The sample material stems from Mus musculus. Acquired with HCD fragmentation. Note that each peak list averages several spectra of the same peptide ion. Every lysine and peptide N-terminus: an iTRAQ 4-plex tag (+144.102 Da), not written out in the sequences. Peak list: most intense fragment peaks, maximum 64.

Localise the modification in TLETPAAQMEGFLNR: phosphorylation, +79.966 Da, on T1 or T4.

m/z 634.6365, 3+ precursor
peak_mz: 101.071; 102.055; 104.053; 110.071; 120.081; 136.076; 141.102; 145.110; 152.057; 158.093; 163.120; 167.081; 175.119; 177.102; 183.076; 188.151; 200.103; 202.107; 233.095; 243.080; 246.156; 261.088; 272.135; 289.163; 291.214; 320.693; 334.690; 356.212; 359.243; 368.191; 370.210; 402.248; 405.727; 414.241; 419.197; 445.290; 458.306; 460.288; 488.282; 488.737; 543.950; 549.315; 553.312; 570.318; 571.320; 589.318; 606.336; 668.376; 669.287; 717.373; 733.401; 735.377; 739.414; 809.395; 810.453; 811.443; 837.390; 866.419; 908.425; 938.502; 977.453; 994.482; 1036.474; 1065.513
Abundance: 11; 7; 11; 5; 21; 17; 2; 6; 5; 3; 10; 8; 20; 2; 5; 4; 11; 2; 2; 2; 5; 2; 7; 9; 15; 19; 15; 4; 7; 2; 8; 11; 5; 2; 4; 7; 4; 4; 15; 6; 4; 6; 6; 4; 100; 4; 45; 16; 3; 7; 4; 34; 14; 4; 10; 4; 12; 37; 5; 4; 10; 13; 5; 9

With the modification on T4 there is a fit to b1+ at 246.156, b2+ at 359.243 and b3+ at 488.282; with it on T1 there is not. So it is T4: TLET(ph)PAAQMEGFLNR.

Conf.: 99%
Peak identities:
y1+ +R	175.119
y2+ +N	289.163
y3+ +L	402.248
y4+ +F	549.315
y5+ +G	606.336
y6+ +E	735.377
y6++	368.191
y7+ +M	866.419
y8+ +Q	994.482
y9+ +A	1065.513
b1+ +T	246.156
b2+ +L	359.243
b3+ +E	488.282
b4+ +T(ph)	669.287
b6+ +PA	837.390
b7+ +A	908.425
b8+ +Q	1036.474
y1-NH3+	158.093
y2-NH3+	272.135
y5-NH3+	589.318
y6-H2O+	717.373
y8-NH3+	977.453
y8-H2O++	488.737
b4-H3PO4+	571.320
b5-H3PO4+	668.376
b6-H3PO4+	739.414
b7-H3PO4+	810.453
b8-H3PO4+	938.502
a3+	460.288
a6+	809.395
internal AQ	200.103
internal ME-CO	233.095
internal ME-H2O	243.080
internal ME	261.088
Imm-Q	101.071
Imm-E	102.055
Imm-M	104.053
Imm-F	120.081
whole tag	145.110
b7-H3PO4+ isotope	811.443